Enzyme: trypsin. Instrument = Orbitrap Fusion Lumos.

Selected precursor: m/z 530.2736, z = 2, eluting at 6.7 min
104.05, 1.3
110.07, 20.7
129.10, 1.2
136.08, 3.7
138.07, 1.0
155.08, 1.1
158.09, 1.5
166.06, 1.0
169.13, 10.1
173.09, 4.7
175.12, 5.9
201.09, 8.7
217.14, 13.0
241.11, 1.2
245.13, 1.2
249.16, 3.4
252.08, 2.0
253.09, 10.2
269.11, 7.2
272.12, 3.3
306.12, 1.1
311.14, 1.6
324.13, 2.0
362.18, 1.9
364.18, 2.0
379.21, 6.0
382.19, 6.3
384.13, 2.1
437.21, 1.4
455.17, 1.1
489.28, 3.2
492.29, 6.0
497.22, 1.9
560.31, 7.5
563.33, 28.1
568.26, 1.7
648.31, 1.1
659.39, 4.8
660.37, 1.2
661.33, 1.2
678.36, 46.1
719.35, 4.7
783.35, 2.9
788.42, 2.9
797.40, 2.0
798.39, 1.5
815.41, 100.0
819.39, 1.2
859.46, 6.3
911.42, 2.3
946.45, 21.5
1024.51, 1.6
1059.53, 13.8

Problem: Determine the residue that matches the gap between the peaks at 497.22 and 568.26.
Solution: A residue mass of 71.04, that of alanine (A), matches the observed gap of 71.04.

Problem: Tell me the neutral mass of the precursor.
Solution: With 1.00728 as the proton mass, (m/z − 1.00728) × 2 = 1058.533 Da.

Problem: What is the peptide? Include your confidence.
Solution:
  IMHDAIGFR [high]

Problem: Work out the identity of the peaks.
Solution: 104.05 immonium M; 110.07 immonium H; 158.09 y1-NH3; 175.12 y1; 217.14 a2; 241.11 MH-CO internal; 245.13 b2; 253.09 HD internal; 269.11 MH internal; 324.13 HDA internal; 362.18 y3-NH3; 364.18 b3-H2O; 379.21 y3; 382.19 b3; 384.13 MHD internal; 437.21 HDAI internal; 455.17 MHDA internal; 492.29 y4; 497.22 b4; 563.33 y5; 568.26 b5; 661.33 y6-NH3; 678.36 y6; 797.40 y7-H2O; 798.39 y7-NH3; 815.41 y7; 946.45 y8

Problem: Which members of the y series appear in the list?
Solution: y1, y3, y4, y5, y6, y7 and y8.